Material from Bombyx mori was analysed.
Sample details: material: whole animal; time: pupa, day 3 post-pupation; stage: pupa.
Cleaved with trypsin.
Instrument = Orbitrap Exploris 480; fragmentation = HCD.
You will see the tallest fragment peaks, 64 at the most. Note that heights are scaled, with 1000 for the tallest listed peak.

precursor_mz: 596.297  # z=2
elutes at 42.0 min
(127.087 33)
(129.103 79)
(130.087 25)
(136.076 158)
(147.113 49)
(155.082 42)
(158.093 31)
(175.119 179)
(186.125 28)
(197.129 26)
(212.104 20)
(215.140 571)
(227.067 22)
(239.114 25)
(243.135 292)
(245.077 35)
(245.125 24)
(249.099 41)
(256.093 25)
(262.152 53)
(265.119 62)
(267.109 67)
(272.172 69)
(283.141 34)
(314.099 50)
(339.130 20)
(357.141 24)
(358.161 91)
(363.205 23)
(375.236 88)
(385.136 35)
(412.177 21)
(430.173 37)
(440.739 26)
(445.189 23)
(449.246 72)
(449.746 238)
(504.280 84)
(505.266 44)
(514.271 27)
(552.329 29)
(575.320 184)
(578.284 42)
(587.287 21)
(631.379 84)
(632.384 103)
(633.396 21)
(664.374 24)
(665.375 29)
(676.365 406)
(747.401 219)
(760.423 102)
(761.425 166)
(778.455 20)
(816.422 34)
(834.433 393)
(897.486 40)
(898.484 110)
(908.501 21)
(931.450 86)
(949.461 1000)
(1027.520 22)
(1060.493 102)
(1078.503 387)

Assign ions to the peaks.
y1-NH3 at 158.093, y1 at 175.119, a2 at 215.140, int. ED-H2O at 227.067, b2 at 243.135, int. ED at 245.077, y2-NH3 at 245.125, y2 at 262.152, b3 at 358.161, y3 at 375.236, b4 at 445.189, y4 at 504.280, y5 at 575.320, p-H2O++ at 587.287, y6 at 676.365, y7 at 747.401, y8-H2O at 816.422, y8 at 834.433, y9-H2O at 931.450, y9 at 949.461, y10-H2O at 1060.493, y10 at 1078.503

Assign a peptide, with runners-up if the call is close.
{"IEDSATAEISR": "99%"}
Likely co-fragmented peptide: YEHETELLR [z=2] - b3 at 430.173, y5 at 631.379, y6 at 760.423, y7 at 897.486